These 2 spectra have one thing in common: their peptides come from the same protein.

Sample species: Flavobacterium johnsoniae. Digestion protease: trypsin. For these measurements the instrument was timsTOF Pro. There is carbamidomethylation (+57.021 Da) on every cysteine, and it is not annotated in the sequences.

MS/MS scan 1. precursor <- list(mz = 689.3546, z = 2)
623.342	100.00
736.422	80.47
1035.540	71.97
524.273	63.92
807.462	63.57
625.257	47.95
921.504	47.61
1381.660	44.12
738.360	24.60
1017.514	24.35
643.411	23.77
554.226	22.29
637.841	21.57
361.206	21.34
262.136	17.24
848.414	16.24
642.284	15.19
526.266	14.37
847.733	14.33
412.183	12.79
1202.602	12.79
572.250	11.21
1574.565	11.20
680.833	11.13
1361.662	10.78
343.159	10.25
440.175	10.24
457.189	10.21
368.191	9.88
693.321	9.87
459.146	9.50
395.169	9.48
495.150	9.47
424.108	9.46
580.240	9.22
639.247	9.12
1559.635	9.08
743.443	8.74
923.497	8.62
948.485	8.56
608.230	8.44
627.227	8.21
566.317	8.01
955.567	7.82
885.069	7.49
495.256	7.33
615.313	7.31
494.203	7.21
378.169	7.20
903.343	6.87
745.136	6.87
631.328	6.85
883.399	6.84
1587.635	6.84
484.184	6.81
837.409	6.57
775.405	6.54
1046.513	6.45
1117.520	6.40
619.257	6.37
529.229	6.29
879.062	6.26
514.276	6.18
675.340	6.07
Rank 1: GGDLNNAIVYVDK, near certain, 99%
Ions assigned: y5 (623.342) | y6 (736.422) | y9 (1035.540) | y4 (524.273) | y7 (807.462) | b7-17 (625.257) | y8 (921.504) | b10 (1017.514) | b6-17 (554.226) | y3 (361.206) | y2 (262.136) | b7 (642.284) | parent-17^2 (680.833) | b4 (343.159) | b5-17 (440.175) | y10-17^2 (566.317) | internal-YVD (378.169) | b9-17 (837.409)

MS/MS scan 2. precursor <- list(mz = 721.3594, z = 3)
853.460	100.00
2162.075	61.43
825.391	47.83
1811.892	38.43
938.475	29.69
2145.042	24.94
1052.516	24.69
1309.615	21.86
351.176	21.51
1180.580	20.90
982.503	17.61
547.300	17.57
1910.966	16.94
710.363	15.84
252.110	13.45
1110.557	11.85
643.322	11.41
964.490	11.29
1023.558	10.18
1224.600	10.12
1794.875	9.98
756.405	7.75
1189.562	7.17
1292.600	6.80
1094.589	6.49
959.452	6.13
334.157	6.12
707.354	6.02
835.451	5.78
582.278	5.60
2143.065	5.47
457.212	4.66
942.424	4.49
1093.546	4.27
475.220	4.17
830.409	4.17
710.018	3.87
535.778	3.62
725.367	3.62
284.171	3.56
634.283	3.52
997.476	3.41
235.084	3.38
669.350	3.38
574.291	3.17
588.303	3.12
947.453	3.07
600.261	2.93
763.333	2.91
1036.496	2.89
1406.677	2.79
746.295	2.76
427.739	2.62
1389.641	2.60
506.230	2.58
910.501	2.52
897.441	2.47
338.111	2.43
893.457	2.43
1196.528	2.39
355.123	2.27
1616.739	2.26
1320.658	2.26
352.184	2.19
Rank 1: NHVPVYDLNQEPLMDIHK, near certain, 99%
Ions assigned: y7 (853.460) | parent (2162.075) | b7 (825.391) | y15 (1811.892) | b8 (938.475) | b9 (1052.516) | b11 (1309.615) | b3 (351.176) | b10 (1180.580) | y8 (982.503) | b5 (547.300) | y16 (1910.966) | b6 (710.363) | b2 (252.110) | y9 (1110.557) | y5 (643.322) | y8-18 (964.490) | y10 (1224.600) | y15-17 (1794.875) | y6 (756.405) | b11-17 (1292.600) | b3-17 (334.157) | internal-PLMDIH (707.354) | y7-18 (835.451) | b10-17^2 (582.278) | internal-PLMD (457.212) | y9-17 (1093.546) | internal-PVYD (475.220) | y2 (284.171) | b2-17 (235.084) | y11^2 (669.350) | internal-PVYDL (588.303) | b12 (1406.677) | b12-17 (1389.641) | y15-18^2 (897.441) | y11-17 (1320.658)

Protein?
Multifunctional fusion protein (fabZ, A0A1M5SPV4).

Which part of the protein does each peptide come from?
GGDLNNAIVYVDK (210-222), NHVPVYDLNQEPLMDIHK (310-327).

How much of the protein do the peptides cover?
That is 31 of 465 residues, so 7%.